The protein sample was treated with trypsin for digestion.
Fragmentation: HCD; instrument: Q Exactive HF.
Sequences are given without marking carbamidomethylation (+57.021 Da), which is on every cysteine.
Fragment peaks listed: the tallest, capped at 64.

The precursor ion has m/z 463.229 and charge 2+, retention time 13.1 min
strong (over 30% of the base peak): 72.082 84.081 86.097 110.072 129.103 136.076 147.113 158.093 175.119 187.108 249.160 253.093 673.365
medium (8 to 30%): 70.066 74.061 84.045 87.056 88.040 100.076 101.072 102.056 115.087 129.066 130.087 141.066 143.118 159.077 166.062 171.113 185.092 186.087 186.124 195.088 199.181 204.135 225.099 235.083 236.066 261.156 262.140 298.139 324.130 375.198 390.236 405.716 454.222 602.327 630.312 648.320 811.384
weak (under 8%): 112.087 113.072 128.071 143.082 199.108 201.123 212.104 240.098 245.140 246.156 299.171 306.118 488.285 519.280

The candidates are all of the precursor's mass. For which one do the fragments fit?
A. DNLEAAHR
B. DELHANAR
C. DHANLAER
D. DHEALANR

Candidate C: DHANLAER. b and y ions matched in the spectrum: 2 for A, 3 for B, 8 for C and 4 for D.

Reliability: near certain, 99%
Peak identities: 175.12 (y1), 375.20 (y3), 488.29 (y4), 602.33 (y5), 673.37 (y6), 405.72 (y7++), 253.09 (b2), 324.13 (b3), 158.09 (y1-NH3), 235.08 (b2-H2O), 306.12 (b3-H2O), 88.04 (a1), 225.10 (a2), 454.22 (parent-H2O++), 186.09 (AN internal), 299.17 (ANL internal), 84.05 (E-H2O immonium), 86.10 (L/I immonium), 87.06 (N immonium), 102.06 (E immonium), 110.07 (H immonium), 112.09 (R-NH3 immonium)